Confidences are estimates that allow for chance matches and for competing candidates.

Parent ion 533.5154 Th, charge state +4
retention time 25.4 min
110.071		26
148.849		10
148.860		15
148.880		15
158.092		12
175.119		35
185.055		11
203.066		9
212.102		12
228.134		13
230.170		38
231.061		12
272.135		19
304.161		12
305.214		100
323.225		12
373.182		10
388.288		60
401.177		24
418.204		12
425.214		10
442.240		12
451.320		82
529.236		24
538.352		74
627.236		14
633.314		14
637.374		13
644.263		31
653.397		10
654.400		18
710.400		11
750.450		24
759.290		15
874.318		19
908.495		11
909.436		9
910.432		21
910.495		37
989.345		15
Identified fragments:
451.320 → y1
538.352 → y2
710.400 → y4
272.135 → b2
401.177 → b3
529.236 → b4
644.263 → b5
759.290 → b6
874.318 → b7
989.345 → b8
627.236 → b5-NH3
373.182 → a3
305.214 → intact tag
Rank 1: RDEQDDDDK[TMTpro]GDSK[TMTpro]
Match probability: 0.99
Next best: none close
Mods: a TMTpro tag on K9 and a TMTpro tag on K13 | Formula: C73[13C]14H141N21[15N]4O36 | Explained intensity: 48% | Backbone bonds with an ion: 10 of 12 | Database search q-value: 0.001 | Source protein: Golgi phosphoprotein 3 (Golph3, Q9CRA5) | Residues: 44-56 | Taxon: Mus musculus | Order taken from the database: R1-D2, G10-D11

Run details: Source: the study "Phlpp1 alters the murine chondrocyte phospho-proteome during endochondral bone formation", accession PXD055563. This sample is of Mus musculus origin. Conditions of this sample: material: chondrocytes; extract: total protein (unenriched); fraction: 07. Digestion was done with trypsin. Note that the instrument was Orbitrap Fusion Lumos.